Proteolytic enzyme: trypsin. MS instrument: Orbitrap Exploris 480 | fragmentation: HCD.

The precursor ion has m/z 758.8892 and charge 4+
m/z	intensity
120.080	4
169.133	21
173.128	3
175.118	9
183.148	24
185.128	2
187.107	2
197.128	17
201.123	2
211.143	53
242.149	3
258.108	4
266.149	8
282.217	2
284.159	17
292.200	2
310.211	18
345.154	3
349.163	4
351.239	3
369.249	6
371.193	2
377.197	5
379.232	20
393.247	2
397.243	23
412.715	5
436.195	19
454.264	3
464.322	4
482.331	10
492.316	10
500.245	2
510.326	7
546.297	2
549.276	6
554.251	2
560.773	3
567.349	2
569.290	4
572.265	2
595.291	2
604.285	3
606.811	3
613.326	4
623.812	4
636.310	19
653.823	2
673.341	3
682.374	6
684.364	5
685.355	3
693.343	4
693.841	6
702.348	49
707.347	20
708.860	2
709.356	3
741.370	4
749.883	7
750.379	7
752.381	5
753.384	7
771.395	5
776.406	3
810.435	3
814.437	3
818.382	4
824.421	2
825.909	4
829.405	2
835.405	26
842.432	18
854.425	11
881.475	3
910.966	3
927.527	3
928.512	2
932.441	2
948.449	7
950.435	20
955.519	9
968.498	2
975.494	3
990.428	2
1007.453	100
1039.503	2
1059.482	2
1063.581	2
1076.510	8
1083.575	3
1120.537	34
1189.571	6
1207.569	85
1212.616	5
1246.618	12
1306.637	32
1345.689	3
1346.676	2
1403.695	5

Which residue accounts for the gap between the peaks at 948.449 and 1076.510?
The separation is 128.061, consistent with glutamine (Q) at residue mass 128.059.

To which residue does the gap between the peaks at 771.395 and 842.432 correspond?
Taking the difference yields 71.037, in agreement with alanine (A), residue mass 71.037.

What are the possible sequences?
  RVDELASALQELGFSAVGIQGDMVQKDR (99%)

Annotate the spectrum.
175.118 [y1 +R]; 546.297 [y4 +QKD]; 776.406 [y6 +MV]; 948.449 [y8 +GD]; 1076.510 [y9 +Q]; 1246.618 [y11 +GI]; 623.812 [y11^2]; 1345.689 [y12 +V]; 673.341 [y12^2]; 708.860 [y13^2 +A]; 752.381 [y14^2 +S]; 825.909 [y15^2 +F]; 854.425 [y16^2 +G]; 910.966 [y17^2 +L]; 975.494 [y18^2 +E]; 693.343 [y19^3 +Q]; 500.245 [b4]; 613.326 [b5 +L]; 684.364 [b6 +A]; 771.395 [b7 +S]; 842.432 [b8 +A]; 955.519 [b9 +L]; 1083.575 [b10 +Q]; 1212.616 [b11 +E]; 606.811 [b11^2]; 1059.482 [y9-NH3]; 120.080 [b2-NH3^2]; 753.384 [b7-H2O]; 377.197 [b7-H2O^2]; 824.421 [b8-H2O]; 412.715 [b8-H2O^2]; 814.437 [a8]; 927.527 [a9]; 709.356 [y13^2 13C]

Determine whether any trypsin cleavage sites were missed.
2 skipped, after R1 and K26.

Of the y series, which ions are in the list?
y1, y4, y6, y8, y9, y11, y12, y13, y14, y15, y16, y17, y18 and y19.

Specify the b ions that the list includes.
b4, b5, b6, b7, b8, b9, b10 and b11.